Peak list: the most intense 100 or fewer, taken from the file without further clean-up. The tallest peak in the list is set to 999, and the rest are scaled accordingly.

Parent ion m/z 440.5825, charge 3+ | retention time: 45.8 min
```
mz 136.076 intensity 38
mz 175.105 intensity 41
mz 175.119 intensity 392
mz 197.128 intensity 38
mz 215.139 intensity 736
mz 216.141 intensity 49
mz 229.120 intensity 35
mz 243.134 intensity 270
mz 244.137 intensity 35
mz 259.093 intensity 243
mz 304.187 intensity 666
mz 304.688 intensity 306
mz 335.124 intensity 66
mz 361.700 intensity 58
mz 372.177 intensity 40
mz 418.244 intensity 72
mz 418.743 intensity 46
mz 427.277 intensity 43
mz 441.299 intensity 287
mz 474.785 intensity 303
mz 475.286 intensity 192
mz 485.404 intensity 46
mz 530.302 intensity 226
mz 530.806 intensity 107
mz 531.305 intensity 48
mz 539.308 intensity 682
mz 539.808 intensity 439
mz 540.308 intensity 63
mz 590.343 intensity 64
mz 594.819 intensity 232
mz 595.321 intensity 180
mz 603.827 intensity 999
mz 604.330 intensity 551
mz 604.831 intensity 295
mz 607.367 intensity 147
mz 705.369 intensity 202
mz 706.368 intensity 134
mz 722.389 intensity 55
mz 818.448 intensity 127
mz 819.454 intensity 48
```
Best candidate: IEEILDYLRR, probability 99%
Formula: C59H98N16O18; Calculated mass: 1318.7245 Da; Error: +0.9 ppm; Backbone bonds with an ion: 7 of 9; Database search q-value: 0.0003; From protein: Carbonic anhydrase 6 (CA6, P23280); Taxon: Homo sapiens; Measured neutral mass: 1318.726 Da; Residues the ladder does not order: Y7-R9
What each peak is: 136.076 is imm. Y | 175.119 is y1 | 215.139 is a2 | 216.141 is a2 iso1 | 229.120 is internal-LD | 243.134 is b2 | 244.137 is b2 iso1 | 259.093 is internal-EE | 304.187 is y4^2 | 304.688 is y4^2 iso1 | 361.700 is y5^2 | 372.177 is b3 | 418.244 is y6^2 | 418.743 is y6^2 iso1 | 427.277 is y3-NH3 | 474.785 is y7^2 | 475.286 is y7^2 iso1 | 530.302 is y8-H2O^2 | 530.806 is y8-H2O^2 iso1 | 531.305 is y8-H2O^2 iso2 | 539.308 is y8^2 | 539.808 is y8^2 iso1 | 540.308 is y8^2 iso2 | 590.343 is y4-NH3 | 594.819 is y9-H2O^2 | 595.321 is y9-H2O^2 iso1 | 603.827 is y9^2 | 604.330 is y9^2 iso1 | 604.831 is y9^2 iso2 | 607.367 is y4 | 705.369 is y5-NH3 | 706.368 is y5-NH3 iso1 | 722.389 is y5 | 818.448 is y6-NH3 | 819.454 is y6-NH3 iso1

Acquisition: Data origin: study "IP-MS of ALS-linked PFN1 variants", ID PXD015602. Biological source: Homo sapiens. Recorded for this sample: extract: immunoprecipitation of PFN1. Enzyme: trypsin. Instrument: Q Exactive; fragmentation: HCD.